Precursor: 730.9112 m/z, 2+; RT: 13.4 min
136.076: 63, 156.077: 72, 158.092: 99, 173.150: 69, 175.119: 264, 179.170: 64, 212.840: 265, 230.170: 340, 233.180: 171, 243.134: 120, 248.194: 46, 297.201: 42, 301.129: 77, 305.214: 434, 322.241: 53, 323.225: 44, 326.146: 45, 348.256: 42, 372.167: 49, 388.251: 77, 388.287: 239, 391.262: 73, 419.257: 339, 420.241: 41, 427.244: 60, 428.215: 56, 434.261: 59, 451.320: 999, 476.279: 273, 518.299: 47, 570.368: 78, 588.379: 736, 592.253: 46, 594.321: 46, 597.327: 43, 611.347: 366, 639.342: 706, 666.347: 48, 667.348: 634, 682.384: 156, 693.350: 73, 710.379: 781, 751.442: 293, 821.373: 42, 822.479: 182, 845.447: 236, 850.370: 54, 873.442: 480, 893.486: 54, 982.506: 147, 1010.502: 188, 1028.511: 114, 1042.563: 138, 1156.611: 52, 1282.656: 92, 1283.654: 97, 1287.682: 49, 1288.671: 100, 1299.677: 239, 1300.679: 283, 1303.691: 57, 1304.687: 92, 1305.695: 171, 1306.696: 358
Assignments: 451.32: y1; 588.38: y2; 751.44: y3; 822.48: y4; 1042.56: y6; 419.26: b1; 476.28: b2; 639.34: b3; 710.38: b4; 873.44: b5; 1010.50: b6; 570.37: y2-H2O; 693.35: b4-NH3; 391.26: a1; 611.35: a3; 682.38: a4; 845.45: a5; 982.51: a6; 301.13: YH internal; 372.17: AYH internal; 136.08: immonium Y; 305.21: intact tag
What it could be: {"(tmtpro)-NGYAYHK(tmtpro)": "99%"}
PTMs: a TMTpro tag on the N-terminus and a TMTpro tag on K7; Monoisotopic mass: 1459.8069 Da; Intensity explained: 58%; Bonds covered: 6 of 6; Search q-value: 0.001; Species: Rattus norvegicus; Neutral mass: 1459.808 Da; Stretches of unproven order: none

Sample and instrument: Organism: Rattus norvegicus. Protein digestion was performed with trypsin. Run on Orbitrap Fusion, fragmented with HCD.